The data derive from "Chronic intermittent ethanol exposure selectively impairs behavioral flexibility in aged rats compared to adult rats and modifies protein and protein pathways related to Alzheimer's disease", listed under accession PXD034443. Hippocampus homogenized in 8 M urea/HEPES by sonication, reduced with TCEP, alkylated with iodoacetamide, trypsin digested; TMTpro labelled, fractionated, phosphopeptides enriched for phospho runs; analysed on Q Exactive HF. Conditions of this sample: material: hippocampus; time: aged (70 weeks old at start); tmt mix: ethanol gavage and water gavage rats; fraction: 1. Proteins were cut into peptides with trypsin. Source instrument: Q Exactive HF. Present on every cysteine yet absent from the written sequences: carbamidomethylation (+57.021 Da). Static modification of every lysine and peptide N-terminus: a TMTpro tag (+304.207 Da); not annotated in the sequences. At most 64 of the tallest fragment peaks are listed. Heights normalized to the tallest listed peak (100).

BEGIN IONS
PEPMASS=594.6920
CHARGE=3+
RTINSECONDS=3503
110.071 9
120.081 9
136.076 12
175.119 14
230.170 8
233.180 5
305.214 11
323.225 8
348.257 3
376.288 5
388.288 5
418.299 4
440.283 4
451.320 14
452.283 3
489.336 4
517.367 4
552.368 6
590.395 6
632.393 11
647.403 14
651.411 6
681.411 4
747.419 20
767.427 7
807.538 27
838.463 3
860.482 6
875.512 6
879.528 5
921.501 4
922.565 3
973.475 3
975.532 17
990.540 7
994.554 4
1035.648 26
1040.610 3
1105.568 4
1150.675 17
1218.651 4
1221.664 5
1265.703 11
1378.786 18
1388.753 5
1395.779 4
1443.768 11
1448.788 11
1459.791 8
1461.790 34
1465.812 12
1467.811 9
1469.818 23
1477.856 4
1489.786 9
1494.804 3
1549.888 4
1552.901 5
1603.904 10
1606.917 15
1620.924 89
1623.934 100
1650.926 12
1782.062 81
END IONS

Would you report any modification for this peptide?
None.

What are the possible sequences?
VIDDLDTVKR
How sure: firm, 99%
Other candidates: none

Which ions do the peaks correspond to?
175.119 y_1 | 807.538 y_4 | 922.565 y_5 | 1035.648 y_6 | 1150.675 y_7 | 1265.703 y_8 | 1378.786 y_9 | 517.367 b_2 | 632.393 b_3 | 747.419 b_4 | 975.532 b_6 | 590.395 y_2-NH3 | 376.288 a_1 | 1782.062 precursor | 305.214 whole tag

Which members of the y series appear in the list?
y1, y4, y5, y6, y7, y8 and y9.

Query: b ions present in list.
b2, b3, b4 and b6.

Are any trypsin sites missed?
Missed after K9; count 1.

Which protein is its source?
E3 ubiquitin-protein ligase MIB2 (Mib2, Q68LP1), residues 336 to 345.